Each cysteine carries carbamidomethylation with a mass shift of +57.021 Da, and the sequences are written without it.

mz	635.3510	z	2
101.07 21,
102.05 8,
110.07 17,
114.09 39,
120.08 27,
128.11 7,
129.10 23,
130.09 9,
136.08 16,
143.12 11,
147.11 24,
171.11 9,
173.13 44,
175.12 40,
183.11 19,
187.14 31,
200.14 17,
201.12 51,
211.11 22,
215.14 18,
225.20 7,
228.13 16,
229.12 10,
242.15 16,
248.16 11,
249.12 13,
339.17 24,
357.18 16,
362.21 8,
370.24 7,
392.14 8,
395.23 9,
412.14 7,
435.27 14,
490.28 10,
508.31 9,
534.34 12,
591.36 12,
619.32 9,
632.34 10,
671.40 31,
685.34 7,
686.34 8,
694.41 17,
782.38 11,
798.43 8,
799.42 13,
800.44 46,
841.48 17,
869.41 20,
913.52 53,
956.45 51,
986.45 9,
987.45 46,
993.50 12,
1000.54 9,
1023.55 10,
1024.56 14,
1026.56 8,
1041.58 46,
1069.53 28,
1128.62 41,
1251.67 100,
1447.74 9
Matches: {"(+42.01)-VSQLEHVFIR": "80%", "another sequence or form": "20%"}
Precursor neutral mass: 1268.687 Da
Fragment assignments:
ion	m/z
Imm-Q	101.07
Imm-E	102.05
Imm-H	110.07
a1	114.09
Imm-F	120.08
y1	175.12
a2	201.12
b2-H2O	211.11
b2	229.12
b3-H2O	339.17
b3	357.18
y3	435.27
y4	534.34
y5	671.40
y6	800.44
y7	913.52
y8-NH3	1024.56
y8	1041.58
y9	1128.62

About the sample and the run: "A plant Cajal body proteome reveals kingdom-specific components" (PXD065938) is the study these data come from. Origin (species): Nicotiana benthamiana. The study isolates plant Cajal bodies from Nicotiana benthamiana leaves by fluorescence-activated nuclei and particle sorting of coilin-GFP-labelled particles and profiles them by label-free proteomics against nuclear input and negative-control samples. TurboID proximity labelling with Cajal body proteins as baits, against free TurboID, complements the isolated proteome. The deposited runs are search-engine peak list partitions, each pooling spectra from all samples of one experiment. Recorded for this sample: material: leaf nuclear fractions and isolated Cajal bodies; extract: fluorescence-activated sorted nuclei and particles, crosslink reversed; method: label-free, Orbitrap Exploris 480, top20 HCD; pooled peak list. The peptides come from proteins digested with trypsin. Fragment peaks have been charge-reduced to 1+ wherever their charge could be determined.